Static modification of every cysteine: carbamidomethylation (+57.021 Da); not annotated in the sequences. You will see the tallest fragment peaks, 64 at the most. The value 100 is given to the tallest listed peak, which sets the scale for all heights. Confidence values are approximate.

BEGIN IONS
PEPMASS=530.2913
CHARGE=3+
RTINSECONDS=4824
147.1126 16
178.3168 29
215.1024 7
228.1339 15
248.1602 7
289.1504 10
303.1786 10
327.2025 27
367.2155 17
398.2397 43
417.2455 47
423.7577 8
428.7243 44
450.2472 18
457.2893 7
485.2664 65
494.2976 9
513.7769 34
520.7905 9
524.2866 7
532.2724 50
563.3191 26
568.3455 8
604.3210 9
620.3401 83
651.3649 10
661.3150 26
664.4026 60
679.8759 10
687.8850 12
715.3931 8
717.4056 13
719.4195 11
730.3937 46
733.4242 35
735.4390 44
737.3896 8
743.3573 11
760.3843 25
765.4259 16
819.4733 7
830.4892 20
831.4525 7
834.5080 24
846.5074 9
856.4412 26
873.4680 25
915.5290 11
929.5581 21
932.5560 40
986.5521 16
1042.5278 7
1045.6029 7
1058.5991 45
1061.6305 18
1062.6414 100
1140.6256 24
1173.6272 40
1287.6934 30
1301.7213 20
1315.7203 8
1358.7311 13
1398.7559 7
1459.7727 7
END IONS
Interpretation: VDGKDEVLLGPFATK
Certainty: 99%
PTMs: none
Elemental formula: C72H117N17O23
Mass error: +0.8 ppm
Explained intensity: 64%
Bonds covered: 14 of 14
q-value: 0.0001
Measured neutral mass: 1587.852 Da
Peak labels: y6 = 620.34 | b9 2+ = 485.27 | c5 = 532.27 | c4 = 417.25 | c14 2+ = 730.39 | z10 = 1058.60 | b8 2+ = 428.72 | z11 = 1173.63 | y7 = 733.42 | b10 2+ = 513.78 | c12 = 1287.69 | c6 = 661.32 | y5 = 563.32 | b8 = 856.44 | c7 = 760.38 | c8 = 873.47 | c11 = 1140.63 | z9 = 929.56 | z8 = 830.49 | z12 = 1301.72 | z4 = 450.25 | y7 2+ = 367.22 | y1 = 147.11 | c9 = 986.55 | z7 = 717.41 | c13 = 1358.73 | y13 2+ = 687.89 | b7 = 743.36 | c13 2+ = 679.88 | z3 = 303.18 | z12 2+ = 651.36 | c3 = 289.15 | y8 = 846.51 | z6 = 604.32 | z14 2+ = 737.39 | y8 2+ = 423.76 | c14 = 1459.77 | b2 = 215.10 | y2 = 248.16 | parent-H2O 3+ = 524.29

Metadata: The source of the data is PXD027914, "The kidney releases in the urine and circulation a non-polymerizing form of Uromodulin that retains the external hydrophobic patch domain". Conditions of this sample: organism: Homo sapiens; method: Orbitrap Fusion Lumos, trypsin digest, EThcD. The enzyme used for digestion was trypsin. The fragments were produced by EThcD.